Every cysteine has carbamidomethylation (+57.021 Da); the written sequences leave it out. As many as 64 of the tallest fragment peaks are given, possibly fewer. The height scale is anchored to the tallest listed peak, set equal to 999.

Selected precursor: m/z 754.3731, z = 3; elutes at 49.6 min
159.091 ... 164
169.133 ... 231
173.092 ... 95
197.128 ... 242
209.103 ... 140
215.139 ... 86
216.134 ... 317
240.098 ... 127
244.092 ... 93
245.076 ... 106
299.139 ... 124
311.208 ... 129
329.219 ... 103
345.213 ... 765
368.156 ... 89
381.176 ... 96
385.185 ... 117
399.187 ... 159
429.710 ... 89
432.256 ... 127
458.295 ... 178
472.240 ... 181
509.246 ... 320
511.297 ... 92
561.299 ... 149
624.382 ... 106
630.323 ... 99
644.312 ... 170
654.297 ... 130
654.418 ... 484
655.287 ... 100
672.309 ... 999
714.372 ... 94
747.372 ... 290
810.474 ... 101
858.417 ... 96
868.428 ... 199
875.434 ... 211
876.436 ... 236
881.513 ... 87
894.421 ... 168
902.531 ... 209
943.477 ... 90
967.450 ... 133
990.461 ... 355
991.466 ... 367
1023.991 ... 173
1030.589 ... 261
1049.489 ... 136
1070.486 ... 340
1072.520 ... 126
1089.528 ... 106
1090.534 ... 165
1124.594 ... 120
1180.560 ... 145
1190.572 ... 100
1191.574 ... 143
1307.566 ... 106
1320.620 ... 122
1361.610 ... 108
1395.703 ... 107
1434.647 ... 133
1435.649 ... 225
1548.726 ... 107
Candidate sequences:
#1 SKLEQQIDETVDQWEREK (99%)
PTMs: none | Formula: C96H153N27O36 | Monoisotopic mass: 2260.0972 Da | Intensity explained: 31% | Bond coverage: 11 of 17 | Stretches of unproven order: S1-K2, E4-Q6, D8-E9, R16-K18
Fragment ions: immonium W at 159.091; b2 at 216.134; b3-H2O at 311.208; b3 at 329.219; y6-NH3++ at 429.710; y3 at 432.256; y4 at 561.299; b6 at 714.372; y5 at 747.372; y6-NH3 at 858.417; y6 at 875.434; y6 iso1 at 876.436; y7 at 990.461; y7 iso1 at 991.466; b17-NH3++ at 1049.489; y8-NH3 at 1072.520; y8 at 1089.528; y9 at 1190.572; y9 iso1 at 1191.574; y11 at 1434.647; y11 iso1 at 1435.649

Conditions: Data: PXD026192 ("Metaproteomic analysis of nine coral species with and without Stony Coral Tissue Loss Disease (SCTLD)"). Sample details: organism: Dichocoenia stokesii; material: coral nubbin (tissue with skeleton). The peptides result from digestion with trypsin. The peptides were measured on Orbitrap Fusion Lumos.